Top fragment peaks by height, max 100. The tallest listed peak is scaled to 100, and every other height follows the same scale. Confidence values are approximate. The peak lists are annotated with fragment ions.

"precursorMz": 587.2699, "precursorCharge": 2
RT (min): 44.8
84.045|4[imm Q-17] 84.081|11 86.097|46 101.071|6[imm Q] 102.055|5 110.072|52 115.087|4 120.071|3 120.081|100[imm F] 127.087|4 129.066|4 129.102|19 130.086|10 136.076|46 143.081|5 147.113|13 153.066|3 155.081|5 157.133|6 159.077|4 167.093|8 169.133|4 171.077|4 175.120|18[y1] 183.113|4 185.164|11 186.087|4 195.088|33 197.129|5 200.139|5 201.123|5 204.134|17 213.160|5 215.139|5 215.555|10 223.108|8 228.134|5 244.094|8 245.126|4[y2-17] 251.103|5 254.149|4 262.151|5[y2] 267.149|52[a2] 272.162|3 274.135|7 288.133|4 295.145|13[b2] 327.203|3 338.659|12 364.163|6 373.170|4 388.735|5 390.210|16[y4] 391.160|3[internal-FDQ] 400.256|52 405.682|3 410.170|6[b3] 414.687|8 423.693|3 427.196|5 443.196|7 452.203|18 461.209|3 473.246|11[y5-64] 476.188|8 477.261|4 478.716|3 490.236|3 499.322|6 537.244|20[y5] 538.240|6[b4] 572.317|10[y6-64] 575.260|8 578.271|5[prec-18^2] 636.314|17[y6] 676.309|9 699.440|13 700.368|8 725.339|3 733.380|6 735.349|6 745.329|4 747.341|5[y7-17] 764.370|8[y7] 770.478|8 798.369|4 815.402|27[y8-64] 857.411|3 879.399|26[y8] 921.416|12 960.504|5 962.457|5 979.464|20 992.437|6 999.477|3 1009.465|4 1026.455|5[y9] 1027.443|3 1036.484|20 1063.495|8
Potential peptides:
1. FFDQVM[Oxidation]GASR: very strong
Modified residues: oxidation on M6
Precursor mass error: -2.7 ppm
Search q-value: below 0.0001
Precursor neutral mass: 1172.525 Da
Order not shown by the fragments: G7-A8

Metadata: The peptides result from digestion with trypsin. Instrument = Q Exactive HF-X; fragmentation = HCD.